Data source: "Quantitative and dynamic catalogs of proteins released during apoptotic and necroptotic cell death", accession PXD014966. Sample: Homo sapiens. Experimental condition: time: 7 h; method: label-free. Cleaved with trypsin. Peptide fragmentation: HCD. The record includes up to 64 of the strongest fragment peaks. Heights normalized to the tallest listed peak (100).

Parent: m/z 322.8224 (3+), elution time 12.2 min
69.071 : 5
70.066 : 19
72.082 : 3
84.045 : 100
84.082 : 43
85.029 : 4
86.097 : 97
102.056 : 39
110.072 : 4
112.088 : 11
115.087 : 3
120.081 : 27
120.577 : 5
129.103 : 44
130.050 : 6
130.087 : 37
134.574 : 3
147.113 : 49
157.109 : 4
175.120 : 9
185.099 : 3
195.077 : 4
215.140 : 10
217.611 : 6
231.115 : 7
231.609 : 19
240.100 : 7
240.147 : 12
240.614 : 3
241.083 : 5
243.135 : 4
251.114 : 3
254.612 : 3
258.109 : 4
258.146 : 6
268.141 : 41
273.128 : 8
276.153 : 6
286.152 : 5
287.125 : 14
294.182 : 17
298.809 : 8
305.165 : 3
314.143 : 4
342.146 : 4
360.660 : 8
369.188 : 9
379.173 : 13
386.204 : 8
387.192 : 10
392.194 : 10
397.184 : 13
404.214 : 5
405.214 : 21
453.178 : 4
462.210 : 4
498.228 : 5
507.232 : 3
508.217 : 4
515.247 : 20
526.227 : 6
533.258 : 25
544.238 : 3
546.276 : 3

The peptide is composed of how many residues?
7 residues long.

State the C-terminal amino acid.
Lysine [K].

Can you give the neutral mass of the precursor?
Multiplying (m/z − 1.00728) by 3 gives a neutral mass of 965.445 Da.

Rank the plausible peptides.
EREEEFK (confidence 0.99)

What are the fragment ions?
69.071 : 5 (?)
70.066 : 19 (?)
72.082 : 3 (?)
84.045 : 100 (Imm-E-H2O)
84.082 : 43 (Imm-K-NH3)
85.029 : 4 (?)
86.097 : 97 (?)
102.056 : 39 (a1+)
110.072 : 4 (?)
112.088 : 11 (Imm-R-NH3)
115.087 : 3 (?)
120.081 : 27 (Imm-F)
120.577 : 5 (?)
129.103 : 44 (y1-H2O+)
130.050 : 6 (?)
130.087 : 37 (y1-NH3+)
134.574 : 3 (b2-H2O++)
147.113 : 49 (y1+)
157.109 : 4 (?)
175.120 : 9 (?)
185.099 : 3 (?)
195.077 : 4 (?)
215.140 : 10 (?)
217.611 : 6 (?)
231.115 : 7 (?)
231.609 : 19 (?)
240.100 : 7 (?)
240.147 : 12 (?)
240.614 : 3 (?)
241.083 : 5 (?)
243.135 : 4 (?)
251.114 : 3 (?)
254.612 : 3 (?)
258.109 : 4 (?)
258.146 : 6 (?)
268.141 : 41 (b2-H2O+)
273.128 : 8 (?)
276.153 : 6 (?)
286.152 : 5 (b2+)
287.125 : 14 (?)
294.182 : 17 (y2+)
298.809 : 8 (?)
305.165 : 3 (?)
314.143 : 4 (?)
342.146 : 4 (?)
360.660 : 8 (?)
369.188 : 9 (?)
379.173 : 13 (?)
386.204 : 8 (?)
387.192 : 10 (a3+)
392.194 : 10 (?)
397.184 : 13 (b3-H2O+)
404.214 : 5 (?)
405.214 : 21 (y3-H2O+)
453.178 : 4 (?)
462.210 : 4 (?)
498.228 : 5 (?)
507.232 : 3 (?)
508.217 : 4 (?)
515.247 : 20 (?)
526.227 : 6 (b4-H2O+)
533.258 : 25 (?)
544.238 : 3 (b4+)
546.276 : 3 (?)